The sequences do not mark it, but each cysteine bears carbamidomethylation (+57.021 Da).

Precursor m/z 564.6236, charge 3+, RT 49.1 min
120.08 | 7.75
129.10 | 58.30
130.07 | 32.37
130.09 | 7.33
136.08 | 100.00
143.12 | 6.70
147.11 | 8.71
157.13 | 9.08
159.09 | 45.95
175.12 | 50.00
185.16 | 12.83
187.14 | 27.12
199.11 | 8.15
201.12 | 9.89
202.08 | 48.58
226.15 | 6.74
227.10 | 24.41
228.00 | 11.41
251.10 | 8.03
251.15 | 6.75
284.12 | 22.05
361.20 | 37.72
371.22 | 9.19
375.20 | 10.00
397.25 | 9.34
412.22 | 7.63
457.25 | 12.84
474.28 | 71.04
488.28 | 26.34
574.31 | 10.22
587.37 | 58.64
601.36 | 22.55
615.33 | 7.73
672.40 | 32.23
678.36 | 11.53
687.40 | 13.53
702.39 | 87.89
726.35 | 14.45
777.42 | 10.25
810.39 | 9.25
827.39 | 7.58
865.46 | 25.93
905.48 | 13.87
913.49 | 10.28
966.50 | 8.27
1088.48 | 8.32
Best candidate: KPGEWQTYDIIWR 0.99
Calculated mass: 1690.8467 Da; Share of listed intensity explained: 55%; Precursor neutral mass: 1690.849 Da
Marked peaks:
175.12 → y1
361.20 → y2
474.28 → y3
587.37 → y4
702.39 → y5
865.46 → y6
966.50 → y7
226.15 → b2
412.22 → b4
726.35 → b6
827.39 → b7
457.25 → y3-NH3
810.39 → b7-NH3
1088.48 → b9-NH3
284.12 → int. PGE
136.08 → immonium Y
159.09 → immonium W
Another precursor seems to contribute: LGHLAGEVAGLALINGGK [z=3] - y1 147.11, y4 375.20, y5 488.28, y6 601.36, y7 672.40, b8 777.42, b10 905.48

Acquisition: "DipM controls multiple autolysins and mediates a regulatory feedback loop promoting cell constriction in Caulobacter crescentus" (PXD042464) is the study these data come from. Sample organism: Caulobacter vibrioides. Conditions of this sample: strain: NA1000 derivative; material: cells; extract: anti-FLAG co-immunoprecipitation after formaldehyde crosslinking. The proteins had been digested by trypsin. Precursors were fragmented using HCD; instrument: Q Exactive Plus.